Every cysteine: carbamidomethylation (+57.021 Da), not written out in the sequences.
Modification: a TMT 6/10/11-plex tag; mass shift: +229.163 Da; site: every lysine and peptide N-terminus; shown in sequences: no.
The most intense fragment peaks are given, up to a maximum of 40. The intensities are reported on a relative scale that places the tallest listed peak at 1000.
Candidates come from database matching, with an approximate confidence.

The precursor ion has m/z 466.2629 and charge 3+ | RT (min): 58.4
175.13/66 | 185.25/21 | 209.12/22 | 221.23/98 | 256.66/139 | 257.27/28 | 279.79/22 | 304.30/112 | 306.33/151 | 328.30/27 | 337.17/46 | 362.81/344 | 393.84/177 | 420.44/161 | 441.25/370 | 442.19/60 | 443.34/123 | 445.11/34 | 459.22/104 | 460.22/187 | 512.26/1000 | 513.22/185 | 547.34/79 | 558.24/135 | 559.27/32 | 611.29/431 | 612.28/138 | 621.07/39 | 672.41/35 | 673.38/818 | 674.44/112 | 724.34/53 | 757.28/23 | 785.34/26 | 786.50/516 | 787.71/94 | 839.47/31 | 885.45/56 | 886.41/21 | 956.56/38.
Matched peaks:
175.13  y1
304.30  y2
441.25  y3
221.23  y3++
512.26  y4
256.66  y4++
611.29  y5
306.33  y5++
724.34  y6
362.81  y6++
839.47  y7
420.44  y7++
459.22  b3
558.24  b4
673.38  b5
337.17  b5++
786.50  b6
393.84  b6++
885.45  b7
443.34  b7++
956.56  b8
547.34  b9++
328.30  b5-H2O++
460.22  parent-H2O+++
442.19  y3 isotope
513.22  y4 isotope
559.27  b4 isotope
612.28  y5 isotope
674.44  b5 isotope
886.41  b7 isotope
Interpretation: ATGVDLVAHER, high
Mods: only the fixed ones
Formula: C57[13C]4H102N17[15N]O19
Protein's organism: Paratrimastix pyriformis

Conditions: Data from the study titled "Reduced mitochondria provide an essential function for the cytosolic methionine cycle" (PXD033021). Taxonomy: Paratrimastix pyriformis. The sample: material: cells; tmt channels: differential centrifugation subcellular fractions (LOPIT). The digest was prepared with trypsin. Spectra were acquired by CID fragmentation; the instrument was Orbitrap Fusion. Low-resolution MS/MS; allow 0.5 m/z on fragment masses.